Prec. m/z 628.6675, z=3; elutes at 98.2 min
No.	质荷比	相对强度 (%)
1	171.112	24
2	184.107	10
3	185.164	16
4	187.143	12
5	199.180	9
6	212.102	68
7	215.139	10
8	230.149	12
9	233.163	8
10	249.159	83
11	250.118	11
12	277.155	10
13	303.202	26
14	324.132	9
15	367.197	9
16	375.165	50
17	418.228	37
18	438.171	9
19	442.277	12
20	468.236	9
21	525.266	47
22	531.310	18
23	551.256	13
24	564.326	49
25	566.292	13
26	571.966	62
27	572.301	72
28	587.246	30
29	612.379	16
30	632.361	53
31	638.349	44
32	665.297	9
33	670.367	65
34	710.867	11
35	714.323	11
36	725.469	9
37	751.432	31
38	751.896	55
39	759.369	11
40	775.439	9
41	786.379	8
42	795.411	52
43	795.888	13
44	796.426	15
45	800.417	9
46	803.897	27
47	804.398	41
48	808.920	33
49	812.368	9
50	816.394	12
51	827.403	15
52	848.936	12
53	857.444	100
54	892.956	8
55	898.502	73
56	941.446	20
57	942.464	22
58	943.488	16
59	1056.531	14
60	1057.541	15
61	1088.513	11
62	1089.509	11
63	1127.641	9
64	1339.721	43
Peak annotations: 171.112 (b2); 367.197 (y3); 375.165 (internal PNY); 525.266 (y5); 564.326 (y10²⁺); 571.966 (y15³⁺); 572.301 (y15³⁺+i); 587.246 (internal PNYPD); 638.349 (y6); 670.367 (y12²⁺); 751.432 (y7); 751.896 (y13²⁺); 808.920 (y14²⁺); 848.936 (y15-NH3²⁺); 857.444 (y15²⁺); 892.956 (y16²⁺); 898.502 (y8); 1127.641 (y10); 1339.721 (y12)
Candidate peptides:
- VAPNYPDTKFLLGTGYK (0.99)
Monoisotopic mass: 1882.9829 Da | Precursor error: -1.2 ppm | Explained intensity: 49% | Cleavages seen: 11 of 16 | From protein: Basic membrane protein (CLOSTASPAR_05654, C0D8Q5) | Observed mass: 1882.981 Da | Residues whose order the peaks leave open: P6-D7, T8-K9, G13-T14, G15-K17
Likely also present: YIADHNINFYTIDGVK/3 at m/z 628.32, with 277.155 (b2); 303.202 (y3); 418.228 (y4); 531.310 (y5); 632.361 (y6); 714.323 (b6); 827.403 (b7); 941.446 (b8); 1056.531 (y9); 1088.513 (b9)

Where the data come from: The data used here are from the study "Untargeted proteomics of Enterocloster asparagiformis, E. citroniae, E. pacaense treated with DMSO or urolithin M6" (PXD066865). Sample details: material: cell lysate; treatment: vehicle (DMSO); time: 4 h. Digestion of the proteins employed trypsin. Acquisition was done on Orbitrap Fusion.